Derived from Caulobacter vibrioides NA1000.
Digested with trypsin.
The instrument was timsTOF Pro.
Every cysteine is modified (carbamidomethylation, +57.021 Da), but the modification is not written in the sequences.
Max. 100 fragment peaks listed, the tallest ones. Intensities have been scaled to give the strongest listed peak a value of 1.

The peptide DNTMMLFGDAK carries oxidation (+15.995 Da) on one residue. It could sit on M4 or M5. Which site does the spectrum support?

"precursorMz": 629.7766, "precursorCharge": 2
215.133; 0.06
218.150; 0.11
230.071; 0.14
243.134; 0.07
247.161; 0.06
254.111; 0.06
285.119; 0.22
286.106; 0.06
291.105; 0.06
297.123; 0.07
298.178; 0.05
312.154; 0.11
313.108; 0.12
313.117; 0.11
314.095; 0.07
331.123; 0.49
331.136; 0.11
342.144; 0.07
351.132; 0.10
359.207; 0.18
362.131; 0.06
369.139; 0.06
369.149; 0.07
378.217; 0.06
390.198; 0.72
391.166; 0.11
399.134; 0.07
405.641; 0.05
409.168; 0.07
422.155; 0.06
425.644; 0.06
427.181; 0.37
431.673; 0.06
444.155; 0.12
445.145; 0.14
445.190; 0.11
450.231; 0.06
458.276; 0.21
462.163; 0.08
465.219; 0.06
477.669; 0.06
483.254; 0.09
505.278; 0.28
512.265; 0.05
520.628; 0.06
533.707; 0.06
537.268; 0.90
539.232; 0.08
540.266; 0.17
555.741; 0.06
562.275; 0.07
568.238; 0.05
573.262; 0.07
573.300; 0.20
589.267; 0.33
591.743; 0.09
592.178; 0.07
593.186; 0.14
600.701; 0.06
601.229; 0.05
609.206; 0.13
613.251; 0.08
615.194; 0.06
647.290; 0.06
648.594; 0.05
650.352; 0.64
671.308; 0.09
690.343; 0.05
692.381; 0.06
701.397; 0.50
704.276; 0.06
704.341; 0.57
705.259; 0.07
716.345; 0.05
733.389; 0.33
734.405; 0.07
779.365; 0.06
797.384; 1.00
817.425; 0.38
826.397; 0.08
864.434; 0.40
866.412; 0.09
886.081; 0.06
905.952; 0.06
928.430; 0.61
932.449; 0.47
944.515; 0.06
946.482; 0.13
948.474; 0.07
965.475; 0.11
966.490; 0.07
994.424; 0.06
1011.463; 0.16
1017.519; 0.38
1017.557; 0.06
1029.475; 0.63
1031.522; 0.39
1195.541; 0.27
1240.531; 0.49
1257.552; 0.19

The site of modification is M5; the peptide is DNTMM[Oxidation]LFGDAK. Placement on M5 fits b_4 at 462.163 and y_7 at 797.384; placement on M4 does not.

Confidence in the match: secure, 99%
Peak labels: y_2 218.150 | b_3-H2O 313.117 | b_3-NH3 314.095 | b_3 331.123 | y_4 390.198 | b_4-H2O 444.155 | b_4-NH3 445.145 | b_4 462.163 | internal M[Oxidation]LFG 465.219 | y_5 537.268 | internal MM[Oxidation]LF 539.232 | b_5-NH3 592.178 | b_5 609.206 | y_6 650.352 | b_6-H2O 704.276 | b_6-NH3 705.259 | y_7-CH4SO 733.389 | y_7-H2O 779.365 | y_7 797.384 | y_8-CH4SO 864.434 | y_8 928.430 | y_9-CH4SO 965.475 | y_9-H2O 1011.463 | y_9 1029.475